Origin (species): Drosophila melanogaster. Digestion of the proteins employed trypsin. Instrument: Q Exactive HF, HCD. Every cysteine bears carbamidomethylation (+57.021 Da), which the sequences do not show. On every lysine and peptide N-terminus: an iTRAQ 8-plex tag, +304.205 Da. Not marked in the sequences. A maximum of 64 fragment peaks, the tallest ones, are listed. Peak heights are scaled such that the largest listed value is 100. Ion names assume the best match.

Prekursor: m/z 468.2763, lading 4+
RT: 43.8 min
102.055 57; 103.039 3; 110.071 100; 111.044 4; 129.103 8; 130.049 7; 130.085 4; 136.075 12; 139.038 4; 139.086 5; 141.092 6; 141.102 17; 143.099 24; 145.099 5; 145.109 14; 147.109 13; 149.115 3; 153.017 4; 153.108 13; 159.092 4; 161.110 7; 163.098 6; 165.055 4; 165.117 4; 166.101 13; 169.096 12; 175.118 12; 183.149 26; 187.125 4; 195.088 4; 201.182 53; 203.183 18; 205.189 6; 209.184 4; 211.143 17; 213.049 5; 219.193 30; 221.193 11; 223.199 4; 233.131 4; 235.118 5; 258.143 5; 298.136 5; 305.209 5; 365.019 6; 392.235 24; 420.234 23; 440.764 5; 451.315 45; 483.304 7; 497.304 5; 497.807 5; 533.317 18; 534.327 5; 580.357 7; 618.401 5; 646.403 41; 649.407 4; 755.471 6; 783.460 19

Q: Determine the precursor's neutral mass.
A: Neutral mass = 4 × (m/z − 1.00728) = 1869.076 Da.

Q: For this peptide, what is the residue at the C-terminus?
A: Lysine, K.

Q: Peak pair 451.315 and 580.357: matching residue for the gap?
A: Here the gap is 129.042, a match for glutamate (E) with its residue mass of 129.043.

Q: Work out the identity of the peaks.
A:
imm(E) 102.055
imm(H) 110.071
internal PAE 298.136
cleaved tag 305.209
b4^2+ 392.235
b1 420.234
b5^2+ 440.764
y1 451.315
b6^2+ 497.304
b6^2+ M+1 497.807
b2 533.317
y2 580.357
a3 618.401
b3 646.403
a4 755.471
b4 783.460

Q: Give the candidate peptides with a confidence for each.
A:
#1 DLLHPLPAEEK (confidence 99%)

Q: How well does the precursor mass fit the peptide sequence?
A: -3.2 ppm, based on a calculated m/z of 468.2778.

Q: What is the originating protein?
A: 40S ribosomal protein S27 (RpS27, Q9VBU9), residues 6 to 16.

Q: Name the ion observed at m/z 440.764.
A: At m/z 440.764 the ion is b5^2+, which denotes the first 5 residues (DLLHP), charge 2+.